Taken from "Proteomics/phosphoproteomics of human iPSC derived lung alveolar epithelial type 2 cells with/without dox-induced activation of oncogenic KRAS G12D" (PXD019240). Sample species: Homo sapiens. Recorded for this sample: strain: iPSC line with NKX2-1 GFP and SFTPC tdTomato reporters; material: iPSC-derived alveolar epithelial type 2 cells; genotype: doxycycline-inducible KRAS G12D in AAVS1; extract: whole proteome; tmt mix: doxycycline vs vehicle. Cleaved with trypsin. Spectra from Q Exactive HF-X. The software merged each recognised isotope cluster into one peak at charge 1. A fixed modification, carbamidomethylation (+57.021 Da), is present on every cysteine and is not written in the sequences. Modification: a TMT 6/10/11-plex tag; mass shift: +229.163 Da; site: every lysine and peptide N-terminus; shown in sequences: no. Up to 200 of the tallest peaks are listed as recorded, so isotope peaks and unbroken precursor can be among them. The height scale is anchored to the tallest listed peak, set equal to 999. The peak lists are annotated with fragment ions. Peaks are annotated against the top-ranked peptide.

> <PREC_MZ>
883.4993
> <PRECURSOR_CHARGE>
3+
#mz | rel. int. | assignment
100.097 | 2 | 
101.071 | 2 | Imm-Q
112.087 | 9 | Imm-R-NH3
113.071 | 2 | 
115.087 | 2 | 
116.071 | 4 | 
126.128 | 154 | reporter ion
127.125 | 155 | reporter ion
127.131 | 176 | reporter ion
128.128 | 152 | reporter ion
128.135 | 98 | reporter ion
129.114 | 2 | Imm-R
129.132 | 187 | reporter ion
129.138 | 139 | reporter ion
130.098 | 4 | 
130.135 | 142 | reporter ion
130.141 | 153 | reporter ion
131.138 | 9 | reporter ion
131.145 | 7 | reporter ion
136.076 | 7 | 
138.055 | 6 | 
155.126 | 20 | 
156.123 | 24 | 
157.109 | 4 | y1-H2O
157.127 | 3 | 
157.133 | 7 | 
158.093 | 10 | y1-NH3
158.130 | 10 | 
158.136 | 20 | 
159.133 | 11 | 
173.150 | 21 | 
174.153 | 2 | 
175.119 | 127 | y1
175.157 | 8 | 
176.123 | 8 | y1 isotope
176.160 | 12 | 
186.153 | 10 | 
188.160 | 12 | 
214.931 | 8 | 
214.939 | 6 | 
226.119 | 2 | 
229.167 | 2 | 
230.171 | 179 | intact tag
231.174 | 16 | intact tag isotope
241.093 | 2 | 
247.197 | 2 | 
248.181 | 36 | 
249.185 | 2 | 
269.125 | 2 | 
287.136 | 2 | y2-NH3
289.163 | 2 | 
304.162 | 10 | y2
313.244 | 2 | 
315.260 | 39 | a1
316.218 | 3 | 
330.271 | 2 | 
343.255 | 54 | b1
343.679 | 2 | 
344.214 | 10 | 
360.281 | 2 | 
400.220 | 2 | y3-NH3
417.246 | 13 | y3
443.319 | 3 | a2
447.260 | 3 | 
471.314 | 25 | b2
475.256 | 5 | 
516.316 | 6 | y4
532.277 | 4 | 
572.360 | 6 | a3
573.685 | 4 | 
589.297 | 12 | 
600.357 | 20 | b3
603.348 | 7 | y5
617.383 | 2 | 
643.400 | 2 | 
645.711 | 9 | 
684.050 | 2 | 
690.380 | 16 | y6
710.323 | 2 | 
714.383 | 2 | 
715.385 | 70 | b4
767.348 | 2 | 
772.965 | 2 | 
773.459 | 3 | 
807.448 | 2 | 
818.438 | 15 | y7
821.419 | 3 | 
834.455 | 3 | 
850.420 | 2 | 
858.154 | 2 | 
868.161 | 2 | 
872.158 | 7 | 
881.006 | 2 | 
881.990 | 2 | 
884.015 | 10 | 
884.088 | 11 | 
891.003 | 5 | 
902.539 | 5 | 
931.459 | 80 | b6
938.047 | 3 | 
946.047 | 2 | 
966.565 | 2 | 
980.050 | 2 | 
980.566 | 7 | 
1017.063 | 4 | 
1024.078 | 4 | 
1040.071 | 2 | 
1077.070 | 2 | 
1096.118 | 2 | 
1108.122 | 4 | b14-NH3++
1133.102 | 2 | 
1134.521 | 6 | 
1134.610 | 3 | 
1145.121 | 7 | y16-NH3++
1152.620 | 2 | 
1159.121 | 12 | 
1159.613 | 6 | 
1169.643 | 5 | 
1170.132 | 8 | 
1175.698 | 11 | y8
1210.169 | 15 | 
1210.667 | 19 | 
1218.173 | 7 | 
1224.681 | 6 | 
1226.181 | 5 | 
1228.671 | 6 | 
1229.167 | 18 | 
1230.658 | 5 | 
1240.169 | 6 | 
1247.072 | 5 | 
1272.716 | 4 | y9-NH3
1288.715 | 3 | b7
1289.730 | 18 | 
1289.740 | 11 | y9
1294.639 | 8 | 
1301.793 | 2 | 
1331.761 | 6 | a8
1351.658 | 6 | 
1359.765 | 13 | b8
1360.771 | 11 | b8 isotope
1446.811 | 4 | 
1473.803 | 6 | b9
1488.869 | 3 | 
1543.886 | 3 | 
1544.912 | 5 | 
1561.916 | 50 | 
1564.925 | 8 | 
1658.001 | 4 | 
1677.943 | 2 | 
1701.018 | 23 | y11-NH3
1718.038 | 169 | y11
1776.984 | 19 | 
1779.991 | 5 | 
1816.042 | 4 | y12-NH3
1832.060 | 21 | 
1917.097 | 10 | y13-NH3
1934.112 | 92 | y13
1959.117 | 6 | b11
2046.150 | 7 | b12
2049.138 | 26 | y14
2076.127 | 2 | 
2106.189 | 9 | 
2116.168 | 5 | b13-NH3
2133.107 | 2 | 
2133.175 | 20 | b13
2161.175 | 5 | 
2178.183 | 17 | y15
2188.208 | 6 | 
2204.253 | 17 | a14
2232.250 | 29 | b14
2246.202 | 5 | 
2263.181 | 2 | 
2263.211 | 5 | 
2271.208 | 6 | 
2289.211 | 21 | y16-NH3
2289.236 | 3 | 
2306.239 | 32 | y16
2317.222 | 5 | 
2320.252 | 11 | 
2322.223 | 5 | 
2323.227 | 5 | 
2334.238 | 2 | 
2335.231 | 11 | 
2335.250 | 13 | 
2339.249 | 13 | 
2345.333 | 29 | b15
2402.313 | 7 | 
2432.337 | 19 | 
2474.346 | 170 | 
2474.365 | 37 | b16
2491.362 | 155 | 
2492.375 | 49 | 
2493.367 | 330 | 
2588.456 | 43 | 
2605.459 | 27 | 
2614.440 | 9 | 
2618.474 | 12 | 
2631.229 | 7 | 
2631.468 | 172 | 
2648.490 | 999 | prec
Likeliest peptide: LQEDTDKANKQSSVLER
Certainty: near certain, 99%
Modified residues: only the fixed ones
Theoretical neutral mass: 2647.4749 Da
Matched intensity: 67%
Cleavages seen: 15 of 16
Species: Homo sapiens
Order not shown by the fragments: T5-D6